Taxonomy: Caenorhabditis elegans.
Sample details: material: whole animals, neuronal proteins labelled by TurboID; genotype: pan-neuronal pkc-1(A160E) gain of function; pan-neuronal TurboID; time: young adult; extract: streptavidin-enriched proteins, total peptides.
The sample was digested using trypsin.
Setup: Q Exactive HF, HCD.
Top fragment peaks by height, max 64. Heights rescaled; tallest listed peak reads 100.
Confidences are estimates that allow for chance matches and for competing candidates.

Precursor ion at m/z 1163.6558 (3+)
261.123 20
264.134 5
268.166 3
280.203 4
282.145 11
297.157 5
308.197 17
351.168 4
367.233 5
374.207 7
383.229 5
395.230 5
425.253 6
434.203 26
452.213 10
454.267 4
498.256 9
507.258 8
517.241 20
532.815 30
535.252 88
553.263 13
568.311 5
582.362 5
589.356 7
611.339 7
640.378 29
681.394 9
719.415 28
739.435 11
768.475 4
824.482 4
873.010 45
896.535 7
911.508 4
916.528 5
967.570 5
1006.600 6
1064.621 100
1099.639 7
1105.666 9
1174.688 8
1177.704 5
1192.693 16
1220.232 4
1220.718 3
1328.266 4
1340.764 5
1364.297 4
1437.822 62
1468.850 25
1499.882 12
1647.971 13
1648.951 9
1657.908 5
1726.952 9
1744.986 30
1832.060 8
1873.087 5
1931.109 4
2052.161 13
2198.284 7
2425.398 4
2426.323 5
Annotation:
y6: 640.378
y7 +K: 768.475
y9 +GA: 896.535
y10 +A: 967.570
y11 +P: 1064.621
y11++: 532.815
y12 +I: 1177.704
y12++: 589.356
y13 +Y: 1340.764
y14 +P: 1437.822
y14++: 719.415
y16 +PI: 1647.971
y16++: 824.482
y17++ +P: 873.010
y18 +S: 1832.060
y18++: 916.528
y19 +V: 1931.109
y22 +PAV: 2198.284
y22++: 1099.639
y24++ +LK: 1220.232
y26++ +TD: 1328.266
y29++ +PLA: 1468.850
b4: 351.168
b5 +T: 452.213
b6 +T: 553.263
b17: 1657.908
b21: 2052.161
y20-H2O++: 1006.600
b5-H2O: 434.203
b6-H2O: 535.252
b18-H2O: 1726.952
precursor++: 1744.986
internal PY: 261.123
internal SPP-H2O: 264.134
internal PAV: 268.166
internal SPP: 282.145
internal PAGA: 297.157
internal PPI: 308.197
internal PAVV: 367.233
internal IPY: 374.207
internal TPLA: 383.229
internal SPPI: 395.230
internal PAGAK: 425.253
internal DLKP: 454.267
internal PLATD: 498.256
internal PPIPY: 568.311
internal PLATDL: 611.339
internal PPIPYI: 681.394
Best match: VN[Ammonia-loss]GPTTPLATDLKPAVVSPPIPYIPAGAKPPTGLR, probability 0.70
Neutral mass: 3487.946 Da